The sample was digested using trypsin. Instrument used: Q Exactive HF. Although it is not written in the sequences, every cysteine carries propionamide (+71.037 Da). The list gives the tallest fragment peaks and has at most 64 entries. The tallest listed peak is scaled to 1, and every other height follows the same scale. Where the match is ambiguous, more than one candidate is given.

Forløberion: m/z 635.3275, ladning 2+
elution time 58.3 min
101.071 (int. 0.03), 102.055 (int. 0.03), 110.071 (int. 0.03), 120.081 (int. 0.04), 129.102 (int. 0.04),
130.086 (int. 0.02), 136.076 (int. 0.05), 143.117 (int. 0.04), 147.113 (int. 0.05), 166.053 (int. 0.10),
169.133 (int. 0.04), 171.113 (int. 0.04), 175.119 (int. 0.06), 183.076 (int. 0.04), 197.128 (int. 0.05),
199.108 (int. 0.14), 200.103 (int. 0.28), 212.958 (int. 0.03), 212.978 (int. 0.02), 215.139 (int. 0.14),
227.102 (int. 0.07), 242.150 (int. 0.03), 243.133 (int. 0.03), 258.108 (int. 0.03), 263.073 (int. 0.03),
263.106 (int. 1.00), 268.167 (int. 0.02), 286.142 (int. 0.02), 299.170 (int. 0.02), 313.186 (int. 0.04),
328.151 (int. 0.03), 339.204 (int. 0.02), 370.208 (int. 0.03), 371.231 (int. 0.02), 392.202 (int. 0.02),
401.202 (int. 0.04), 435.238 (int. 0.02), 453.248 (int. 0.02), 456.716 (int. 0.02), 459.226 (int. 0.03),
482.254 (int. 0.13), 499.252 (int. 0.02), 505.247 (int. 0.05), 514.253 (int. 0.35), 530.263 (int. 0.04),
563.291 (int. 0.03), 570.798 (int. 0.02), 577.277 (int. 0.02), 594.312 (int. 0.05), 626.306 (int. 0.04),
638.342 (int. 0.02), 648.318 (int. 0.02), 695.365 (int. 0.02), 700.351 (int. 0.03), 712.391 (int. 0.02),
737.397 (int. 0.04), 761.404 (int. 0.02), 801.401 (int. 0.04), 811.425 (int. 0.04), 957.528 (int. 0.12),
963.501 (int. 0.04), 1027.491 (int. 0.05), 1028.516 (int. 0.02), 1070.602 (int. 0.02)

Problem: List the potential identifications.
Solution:
1. AGLQEAGLAPVPM[Oxidation] | 0.95

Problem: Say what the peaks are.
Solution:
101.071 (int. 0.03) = a2, 102.055 (int. 0.03) = Imm-E, 110.071 (int. 0.03) = none, 120.081 (int. 0.04) = none, 129.102 (int. 0.04) = none,
130.086 (int. 0.02) = none, 136.076 (int. 0.05) = none, 143.117 (int. 0.04) = none, 147.113 (int. 0.05) = none, 166.053 (int. 0.10) = y1,
169.133 (int. 0.04) = none, 171.113 (int. 0.04) = none, 175.119 (int. 0.06) = none, 183.076 (int. 0.04) = none, 197.128 (int. 0.05) = none,
199.108 (int. 0.14) = y2-CH4SO, 200.103 (int. 0.28) = none, 212.958 (int. 0.03) = none, 212.978 (int. 0.02) = none, 215.139 (int. 0.14) = none,
227.102 (int. 0.07) = none, 242.150 (int. 0.03) = b3, 243.133 (int. 0.03) = none, 258.108 (int. 0.03) = EAG internal, 263.073 (int. 0.03) = none,
263.106 (int. 1.00) = y2, 268.167 (int. 0.02) = APV internal, 286.142 (int. 0.02) = none, 299.170 (int. 0.02) = GLQ internal, 313.186 (int. 0.04) = AGLA internal,
328.151 (int. 0.03) = none, 339.204 (int. 0.02) = GLAP internal, 370.208 (int. 0.03) = b4, 371.231 (int. 0.02) = none, 392.202 (int. 0.02) = none,
401.202 (int. 0.04) = none, 435.238 (int. 0.02) = none, 453.248 (int. 0.02) = none, 456.716 (int. 0.02) = none, 459.226 (int. 0.03) = y4,
482.254 (int. 0.13) = none, 499.252 (int. 0.02) = b5, 505.247 (int. 0.05) = none, 514.253 (int. 0.35) = none, 530.263 (int. 0.04) = y5,
563.291 (int. 0.03) = none, 570.798 (int. 0.02) = none, 577.277 (int. 0.02) = none, 594.312 (int. 0.05) = none, 626.306 (int. 0.04) = none,
638.342 (int. 0.02) = none, 648.318 (int. 0.02) = none, 695.365 (int. 0.02) = none, 700.351 (int. 0.03) = none, 712.391 (int. 0.02) = none,
737.397 (int. 0.04) = none, 761.404 (int. 0.02) = none, 801.401 (int. 0.04) = none, 811.425 (int. 0.04) = b9, 957.528 (int. 0.12) = none,
963.501 (int. 0.04) = none, 1027.491 (int. 0.05) = none, 1028.516 (int. 0.02) = y10, 1070.602 (int. 0.02) = none

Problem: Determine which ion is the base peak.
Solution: At m/z 263.106: y2, corresponding to the last 2 residues (PM), charge 1+.